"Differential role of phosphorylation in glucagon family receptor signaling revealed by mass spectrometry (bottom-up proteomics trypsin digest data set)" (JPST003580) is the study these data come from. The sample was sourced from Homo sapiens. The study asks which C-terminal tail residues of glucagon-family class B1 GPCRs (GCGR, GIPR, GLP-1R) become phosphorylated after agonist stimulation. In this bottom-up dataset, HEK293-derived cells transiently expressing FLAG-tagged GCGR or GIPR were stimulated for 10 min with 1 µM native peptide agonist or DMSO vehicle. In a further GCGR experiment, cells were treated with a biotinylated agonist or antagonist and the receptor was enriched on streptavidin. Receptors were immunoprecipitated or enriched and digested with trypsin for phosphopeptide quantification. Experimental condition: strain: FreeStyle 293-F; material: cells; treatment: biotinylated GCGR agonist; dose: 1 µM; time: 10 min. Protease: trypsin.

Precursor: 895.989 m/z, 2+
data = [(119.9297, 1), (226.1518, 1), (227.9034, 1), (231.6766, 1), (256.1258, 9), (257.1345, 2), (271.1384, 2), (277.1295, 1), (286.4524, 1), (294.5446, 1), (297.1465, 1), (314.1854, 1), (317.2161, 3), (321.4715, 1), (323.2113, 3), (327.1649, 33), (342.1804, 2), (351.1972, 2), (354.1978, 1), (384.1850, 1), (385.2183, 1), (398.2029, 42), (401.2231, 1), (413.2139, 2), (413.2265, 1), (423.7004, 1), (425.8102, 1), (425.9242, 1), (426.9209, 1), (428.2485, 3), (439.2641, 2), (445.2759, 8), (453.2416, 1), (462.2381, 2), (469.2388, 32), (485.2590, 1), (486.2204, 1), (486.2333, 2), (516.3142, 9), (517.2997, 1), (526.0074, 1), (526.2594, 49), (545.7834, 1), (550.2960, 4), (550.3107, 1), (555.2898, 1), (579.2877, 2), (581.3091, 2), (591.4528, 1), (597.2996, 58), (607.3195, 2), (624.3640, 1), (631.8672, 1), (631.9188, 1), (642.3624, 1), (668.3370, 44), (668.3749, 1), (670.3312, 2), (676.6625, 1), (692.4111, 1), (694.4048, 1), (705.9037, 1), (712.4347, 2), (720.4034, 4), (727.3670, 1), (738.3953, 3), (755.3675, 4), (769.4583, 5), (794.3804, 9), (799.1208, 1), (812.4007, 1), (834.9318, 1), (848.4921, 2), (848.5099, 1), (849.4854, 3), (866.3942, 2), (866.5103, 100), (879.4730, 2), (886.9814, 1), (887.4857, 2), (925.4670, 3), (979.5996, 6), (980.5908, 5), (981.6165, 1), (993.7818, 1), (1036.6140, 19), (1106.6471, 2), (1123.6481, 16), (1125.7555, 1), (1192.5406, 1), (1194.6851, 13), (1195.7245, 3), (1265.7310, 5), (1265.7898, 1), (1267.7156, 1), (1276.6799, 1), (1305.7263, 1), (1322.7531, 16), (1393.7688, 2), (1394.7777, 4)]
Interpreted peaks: y3 at 317.22 | y4 at 445.28 | y5 at 516.31 | y7 at 712.43 | y8 at 769.46 | y9 at 866.51 | y10 at 979.60 | y11 at 1036.61 | y12 at 1123.65 | y13 at 1194.69 | y14 at 1265.73 | y15 at 1322.75 | y16 at 1393.77 | b3 at 256.13 | b4 at 327.16 | b5 at 398.20 | b6 at 469.24 | b7 at 526.26 | b8 at 597.30 | b9 at 668.34 | b10 at 755.37 | b11 at 812.40 | b12 at 925.47 | y4-NH3 at 428.25 | y9-NH3 at 849.49 | y14-H2O++ at 624.36 | y15-NH3 at 1305.73 | b8-H2O at 579.29 | b11-H2O at 794.38 | prec-H2O++ at 886.98 | prec-NH3++ at 887.49 | int(AAAG) at 271.14 | int(PVAQG) at 453.24 | int(PGPVAQ) at 550.30
Matches:
1) [Acetyl]-AAAAAAGAASGLPGPVAQGLK: near certain
Mods: acetylation on the N-terminus | Chemical formula: C78H131N23O25 | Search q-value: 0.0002 | Source protein: Importin-9 (IPO9, Q96P70) | Position in protein: 2-22 | Species: Homo sapiens | Precursor neutral mass: 1789.963 Da | Order not fixed by the main ion series: A1-A3, P15-V16, G19-K21